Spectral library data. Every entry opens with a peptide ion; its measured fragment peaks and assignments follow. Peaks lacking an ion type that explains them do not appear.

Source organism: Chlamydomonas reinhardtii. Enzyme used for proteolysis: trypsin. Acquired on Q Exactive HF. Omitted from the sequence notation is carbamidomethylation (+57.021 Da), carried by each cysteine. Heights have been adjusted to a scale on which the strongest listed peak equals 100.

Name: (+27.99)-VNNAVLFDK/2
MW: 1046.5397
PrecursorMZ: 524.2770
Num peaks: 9
120.081 79 imm(F)
128.071 4 b1
129.102 100 y1-18
130.086 20 y1-17
147.112 47 y1
262.141 37 y2
356.154 28 b3
409.211 70 y3
427.191 30 b4
ID confidence: 90%